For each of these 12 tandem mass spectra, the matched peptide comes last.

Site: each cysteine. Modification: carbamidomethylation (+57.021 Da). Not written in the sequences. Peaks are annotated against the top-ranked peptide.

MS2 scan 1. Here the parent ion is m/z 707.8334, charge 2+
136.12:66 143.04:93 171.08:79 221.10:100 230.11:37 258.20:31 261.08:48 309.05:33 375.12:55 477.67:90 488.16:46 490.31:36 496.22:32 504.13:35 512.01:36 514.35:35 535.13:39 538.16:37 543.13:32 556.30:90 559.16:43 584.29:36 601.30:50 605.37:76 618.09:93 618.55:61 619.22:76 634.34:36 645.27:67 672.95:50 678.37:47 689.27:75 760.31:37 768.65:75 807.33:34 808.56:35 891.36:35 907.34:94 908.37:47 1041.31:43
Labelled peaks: 261.08 -> y2+ +NK | 375.12 -> y3+ +N | 504.13 -> y4+ +E | 618.09 -> y5+ +N | 689.27 -> y6+ +A | 760.31 -> y7+ +A | 907.34 -> y8+ +F | 171.08 -> b2+ +AV | 258.20 -> b3+ +S | 143.04 -> a2+ | 230.11 -> a3+ | 136.12 -> immonium Y | 908.37 -> y8+ isotope
Hits:
- AVSSYFAANENNK, secure
PTMs: none
Theoretical neutral mass: 1413.6525 Da
Precursor error: -0.1 ppm
Backbone bonds with an ion: 9 of 12
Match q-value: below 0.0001
Source protein: Glycoside hydrolase family 42 N-terminal domain-containing protein (Tery_4433, Q10WF4)

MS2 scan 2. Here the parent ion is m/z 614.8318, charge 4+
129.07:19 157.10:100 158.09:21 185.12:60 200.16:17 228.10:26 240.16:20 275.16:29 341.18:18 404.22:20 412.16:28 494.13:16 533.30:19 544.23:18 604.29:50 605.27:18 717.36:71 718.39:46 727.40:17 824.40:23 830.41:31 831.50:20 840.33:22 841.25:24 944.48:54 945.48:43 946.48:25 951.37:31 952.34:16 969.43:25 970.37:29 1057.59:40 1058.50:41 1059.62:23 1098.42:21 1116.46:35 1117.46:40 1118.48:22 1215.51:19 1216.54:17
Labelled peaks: 275.16 -> y2+ +KK | 404.22 -> y3+ +E | 533.30 -> y4+ +E | 604.29 -> y5+ +A | 717.36 -> y6+ +L | 830.41 -> y7+ +I | 944.48 -> y8+ +N | 1057.59 -> y9+ +L | 185.12 -> b2+ +AL | 129.07 -> y1-H2O+ | 157.10 -> a2+ | 605.27 -> y5+ isotope | 831.50 -> y7+ isotope
Hits:
- ALESLTHTGDQFVLNILAEEKK, probable
PTMs: none
Theoretical neutral mass: 2455.2959 Da
Precursor error: +0.9 ppm
Backbone bonds with an ion: 9 of 21
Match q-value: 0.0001
Source protein: Flavin reductase-like, FMN-binding (Tery_0770, Q117X8)

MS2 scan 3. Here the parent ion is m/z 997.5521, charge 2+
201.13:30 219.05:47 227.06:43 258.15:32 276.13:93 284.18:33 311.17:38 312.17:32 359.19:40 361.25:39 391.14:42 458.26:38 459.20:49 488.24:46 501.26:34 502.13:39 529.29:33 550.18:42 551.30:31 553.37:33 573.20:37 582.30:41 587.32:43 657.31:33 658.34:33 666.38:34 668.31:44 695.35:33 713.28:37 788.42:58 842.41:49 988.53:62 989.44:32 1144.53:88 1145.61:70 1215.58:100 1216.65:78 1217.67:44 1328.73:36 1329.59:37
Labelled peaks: 359.19 -> y3+ +VLK | 488.24 -> y4+ +E | 587.32 -> y5+ +V | 788.42 -> y7+ +SN | 1144.53 -> y11+ | 1215.58 -> y12+ +A | 1328.73 -> y13+ +L | 219.05 -> b2+ +AF | 276.13 -> b3+ +G | 666.38 -> b6+ +INY | 201.13 -> b2-H2O+ | 258.15 -> b3-H2O+ | 1145.61 -> y11+ isotope | 1216.65 -> y12+ isotope | 1329.59 -> y13+ isotope
Hits:
- AFGINYLAGVTVSNVEVLK, secure
PTMs: none
Theoretical neutral mass: 1993.0884 Da
Precursor error: +0.6 ppm
Backbone bonds with an ion: 9 of 18
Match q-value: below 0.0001
Source protein: Heavy-metal chelation domain-containing protein (Tery_4584, Q10W14)

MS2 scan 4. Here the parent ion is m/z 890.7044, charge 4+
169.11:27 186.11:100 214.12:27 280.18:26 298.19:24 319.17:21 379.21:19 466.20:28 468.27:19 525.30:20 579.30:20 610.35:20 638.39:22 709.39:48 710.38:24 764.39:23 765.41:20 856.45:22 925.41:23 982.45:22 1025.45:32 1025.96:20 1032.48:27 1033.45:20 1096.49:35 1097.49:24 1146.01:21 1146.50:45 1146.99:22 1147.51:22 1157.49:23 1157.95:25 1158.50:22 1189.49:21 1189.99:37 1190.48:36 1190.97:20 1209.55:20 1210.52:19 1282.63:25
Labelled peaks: 319.17 -> y3+ +GSR | 466.20 -> y4+ +F | 579.30 -> y5+ +L | 764.39 -> y7+ +NA | 982.45 -> y9+ +AM(+15.99) | 1096.49 -> y10+ +N | 1209.55 -> y11+ +L | 709.39 -> y13++ +AH | 925.41 -> y17++ | 1025.45 -> y19++ +SI | 1146.50 -> y22++ +GGQ | 1189.99 -> y23++ +S | 214.12 -> b2+ +NV | 610.35 -> b6+ | 856.45 -> b18++ | 186.11 -> a2+ | 1097.49 -> y10+ isotope | 1210.52 -> y11+ isotope
Hits:
- NVPVTVAGIAFLSGGQSIEQSSAHLNAM(+15.99)NALFGSR, probable
PTMs: oxidation on M28
Theoretical neutral mass: 3558.7889 Da
Precursor error: -0.1 ppm
Backbone bonds with an ion: 14 of 34
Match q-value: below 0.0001
Source protein: Probable fructose-bisphosphate aldolase class 1 (Tery_1687, Q114W6)

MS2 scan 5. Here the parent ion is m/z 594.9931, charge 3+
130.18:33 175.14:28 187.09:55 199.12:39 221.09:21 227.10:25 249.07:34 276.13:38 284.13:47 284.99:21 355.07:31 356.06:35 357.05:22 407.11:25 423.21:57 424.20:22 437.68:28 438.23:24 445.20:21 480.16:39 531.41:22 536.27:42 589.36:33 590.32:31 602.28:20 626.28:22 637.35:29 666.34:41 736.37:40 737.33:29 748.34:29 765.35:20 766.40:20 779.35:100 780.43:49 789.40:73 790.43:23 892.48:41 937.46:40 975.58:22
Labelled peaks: 175.14 -> y1+ +R | 666.34 -> y5+ | 779.35 -> y6+ +I | 892.48 -> y7+ +I | 407.11 -> b10+++ | 748.34 -> b12++ +LY | 736.37 -> b6-H2O+ | 780.43 -> y6+ isotope
Hits:
- QHLDLFHIITLYNR, probable
PTMs: none
Theoretical neutral mass: 1781.9577 Da
Precursor error: -0.1 ppm
Backbone bonds with an ion: 6 of 13
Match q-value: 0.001
Source protein: Alpha-1,4 glucan phosphorylase (Tery_3694, Q10YB9)

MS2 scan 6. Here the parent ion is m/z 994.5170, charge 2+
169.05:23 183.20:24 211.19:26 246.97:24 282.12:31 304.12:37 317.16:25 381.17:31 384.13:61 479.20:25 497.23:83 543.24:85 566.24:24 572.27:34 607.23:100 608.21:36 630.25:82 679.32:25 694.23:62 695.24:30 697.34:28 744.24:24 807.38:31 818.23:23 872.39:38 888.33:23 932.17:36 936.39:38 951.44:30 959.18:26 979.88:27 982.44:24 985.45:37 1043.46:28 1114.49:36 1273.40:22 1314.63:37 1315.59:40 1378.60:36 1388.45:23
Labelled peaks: 381.17 -> y3+ +M(+15.99)SK | 607.23 -> y5+ +PE | 694.23 -> y6+ +S | 807.38 -> y7+ +I | 936.39 -> y8+ +E | 1378.60 -> y12+ | 211.19 -> b2+ +LP | 282.12 -> b3+ +A | 497.23 -> b5+ +SQ | 697.34 -> b7+ +IS | 479.20 -> b5-H2O+ | 679.32 -> b7-H2O+ | 183.20 -> a2+ | 985.45 -> parent-H2O++ | 608.21 -> y5+ isotope | 695.24 -> y6+ isotope
Hits:
- LPASQISLEIEISPEM(+15.99)SK, secure
PTMs: oxidation on M16
Theoretical neutral mass: 1987.0184 Da
Precursor error: +0.5 ppm
Backbone bonds with an ion: 10 of 17
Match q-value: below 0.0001
Source protein: Trigger factor (tig, Q118P4)

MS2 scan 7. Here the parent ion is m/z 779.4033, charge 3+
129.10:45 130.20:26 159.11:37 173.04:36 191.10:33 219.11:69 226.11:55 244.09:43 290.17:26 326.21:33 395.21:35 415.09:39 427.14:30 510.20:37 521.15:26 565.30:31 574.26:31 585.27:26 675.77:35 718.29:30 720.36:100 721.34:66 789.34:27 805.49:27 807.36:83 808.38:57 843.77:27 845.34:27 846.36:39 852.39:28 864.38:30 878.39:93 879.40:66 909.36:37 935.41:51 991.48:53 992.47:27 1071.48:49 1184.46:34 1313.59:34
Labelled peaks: 395.21 -> y3+ +TFK | 510.20 -> y4+ +D | 720.36 -> y6+ +PI | 807.36 -> y7+ +S | 878.39 -> y8+ +A | 991.48 -> y9+ +L | 219.11 -> b2+ +FA | 290.17 -> b3+ +A | 129.10 -> y1-H2O+ | 789.34 -> y7-H2O+ | 191.10 -> a2+ | 879.40 -> y8+ isotope | 992.47 -> y9+ isotope
Hits:
- FAAPKPNQTDQFLASPIDTFK, probable
PTMs: none
Theoretical neutral mass: 2335.1848 Da
Precursor error: +1.4 ppm
Backbone bonds with an ion: 8 of 20
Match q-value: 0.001
Source protein: Pentapeptide repeat (Tery_4098, Q10XB8)

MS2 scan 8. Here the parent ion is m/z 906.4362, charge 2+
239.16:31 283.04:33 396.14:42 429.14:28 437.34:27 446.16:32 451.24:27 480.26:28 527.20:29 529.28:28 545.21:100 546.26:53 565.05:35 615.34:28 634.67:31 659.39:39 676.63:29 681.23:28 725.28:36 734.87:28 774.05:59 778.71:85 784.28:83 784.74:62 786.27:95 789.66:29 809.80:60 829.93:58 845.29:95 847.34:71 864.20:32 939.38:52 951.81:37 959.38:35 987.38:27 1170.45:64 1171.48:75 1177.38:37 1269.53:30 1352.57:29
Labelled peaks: 545.21 -> y5+ | 659.39 -> y6+ +N | 1170.45 -> y10+ | 1269.53 -> y11+ +V | 283.04 -> b3+ +GPQ | 396.14 -> b4+ +I | 527.20 -> y5-H2O+ | 681.23 -> b7-H2O+ | 845.29 -> b8-NH3+
Hits:
- GPQIM(+15.99)VGYYQNPEATK, probable
PTMs: oxidation on M5
Theoretical neutral mass: 1810.8560 Da
Precursor error: +1.0 ppm
Backbone bonds with an ion: 6 of 15
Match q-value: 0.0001
Source protein: AMP-dependent synthetase and ligase (Tery_1829, Q114I9)

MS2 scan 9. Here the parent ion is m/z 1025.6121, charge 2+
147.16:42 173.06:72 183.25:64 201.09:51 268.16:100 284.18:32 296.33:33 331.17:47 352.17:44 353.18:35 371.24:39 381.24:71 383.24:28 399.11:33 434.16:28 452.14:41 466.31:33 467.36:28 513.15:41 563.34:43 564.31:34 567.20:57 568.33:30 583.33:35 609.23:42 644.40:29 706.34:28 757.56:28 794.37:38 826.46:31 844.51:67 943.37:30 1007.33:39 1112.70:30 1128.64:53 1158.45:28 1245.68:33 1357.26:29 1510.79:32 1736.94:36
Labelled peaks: 147.16 -> y1+ +K | 331.17 -> y3+ +LA | 644.40 -> y6+ +AEI | 757.56 -> y7+ +I | 844.51 -> y8+ +S | 943.37 -> y9+ +V | 1128.64 -> y11+ +NA | 1736.94 -> y17+ | 201.09 -> b2+ +SI | 826.46 -> y8-H2O+ | 563.34 -> b6-H2O+ | 173.06 -> a2+ | 383.24 -> a4+
Hits:
- SIIPIGLLDNAVSIAEILAK, secure
PTMs: none
Theoretical neutral mass: 2049.2085 Da
Precursor error: +0.5 ppm
Backbone bonds with an ion: 9 of 19
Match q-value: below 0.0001
Source protein: Methionyl-tRNA formyltransferase (fmt, Q114P5)

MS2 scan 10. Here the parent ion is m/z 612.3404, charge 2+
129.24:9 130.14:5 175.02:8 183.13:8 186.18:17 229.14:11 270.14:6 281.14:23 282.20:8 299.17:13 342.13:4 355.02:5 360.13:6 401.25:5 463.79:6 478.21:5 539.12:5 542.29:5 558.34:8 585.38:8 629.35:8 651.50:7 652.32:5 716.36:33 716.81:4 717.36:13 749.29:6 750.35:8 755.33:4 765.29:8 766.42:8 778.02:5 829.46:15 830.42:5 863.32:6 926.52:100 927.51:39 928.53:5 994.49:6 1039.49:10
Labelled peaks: 175.02 -> y1+ +R | 401.25 -> y3+ +II | 651.50 -> y5+ +HI | 765.29 -> y6+ +N | 360.13 -> b3+ +ETE | 270.14 -> y2-H2O+ | 342.13 -> b3-H2O+
Hits:
- ETEVNHIIIR, probable
PTMs: none
Theoretical neutral mass: 1222.6670 Da
Precursor error: -0.6 ppm
Backbone bonds with an ion: 5 of 9
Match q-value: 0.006
Source protein: dTDP-4-dehydrorhamnose reductase (Tery_1344, Q116B5)

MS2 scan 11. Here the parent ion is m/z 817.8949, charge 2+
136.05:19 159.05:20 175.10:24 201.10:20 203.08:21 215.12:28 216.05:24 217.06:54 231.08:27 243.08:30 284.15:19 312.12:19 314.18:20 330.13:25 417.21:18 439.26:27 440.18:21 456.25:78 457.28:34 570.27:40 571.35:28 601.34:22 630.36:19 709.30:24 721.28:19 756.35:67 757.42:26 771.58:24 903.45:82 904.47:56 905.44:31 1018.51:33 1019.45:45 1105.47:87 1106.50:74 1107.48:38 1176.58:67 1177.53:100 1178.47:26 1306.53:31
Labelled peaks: 175.10 -> y1+ +R | 456.25 -> y4+ +PAI | 570.27 -> y5+ +N | 756.35 -> y6+ +W | 903.45 -> y7+ +F | 1018.51 -> y8+ +D | 1105.47 -> y9+ +S | 1176.58 -> y10+ +A | 217.06 -> b2+ +TD | 330.13 -> b3+ +L | 439.26 -> y4-NH3+ | 312.12 -> b3-H2O+ | 159.05 -> immonium W | 757.42 -> y6+ isotope | 904.47 -> y7+ isotope | 1106.50 -> y9+ isotope
Hits:
- TDLEASDFWNPAIR, secure
PTMs: none
Theoretical neutral mass: 1633.7736 Da
Precursor error: +1.0 ppm
Backbone bonds with an ion: 10 of 13
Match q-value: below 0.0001
Source protein: DUF1822 domain-containing protein (Tery_4960, Q10V50)

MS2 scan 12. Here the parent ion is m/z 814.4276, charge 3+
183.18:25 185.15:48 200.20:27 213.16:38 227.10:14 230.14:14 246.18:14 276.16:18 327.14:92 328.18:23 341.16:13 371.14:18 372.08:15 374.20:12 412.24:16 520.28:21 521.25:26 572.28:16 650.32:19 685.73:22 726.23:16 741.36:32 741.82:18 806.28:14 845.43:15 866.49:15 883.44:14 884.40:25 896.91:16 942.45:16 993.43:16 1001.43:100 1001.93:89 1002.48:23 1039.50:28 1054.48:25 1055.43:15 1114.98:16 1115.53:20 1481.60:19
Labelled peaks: 246.18 -> y2+ +VK | 374.20 -> y3+ +Q | 521.25 -> y4+ +F | 650.32 -> y5+ +E | 1001.43 -> y17++ | 1115.53 -> y19++ +NI | 213.16 -> b2+ +IV | 327.14 -> b3+ +N | 520.28 -> b5-NH3+ | 185.15 -> a2+ | 412.24 -> a4+ | 896.91 -> y15++ or b16++
Hits:
- IVNIPILGDRVDENNEEFQVK, probable
PTMs: none
Theoretical neutral mass: 2440.2598 Da
Precursor error: +0.5 ppm
Backbone bonds with an ion: 7 of 20
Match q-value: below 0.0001

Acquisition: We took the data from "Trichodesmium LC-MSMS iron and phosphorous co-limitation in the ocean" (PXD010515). Organism(s): Trichodesmium erythraeum IMS101. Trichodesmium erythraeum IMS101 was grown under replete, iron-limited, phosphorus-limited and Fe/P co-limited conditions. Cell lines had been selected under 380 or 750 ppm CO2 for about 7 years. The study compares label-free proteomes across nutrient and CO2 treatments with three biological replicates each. Sample details: strain: IMS101. enzyme=trypsin. Instrument = Orbitrap Fusion. Low-resolution MS/MS; allow 0.5 m/z on fragment masses.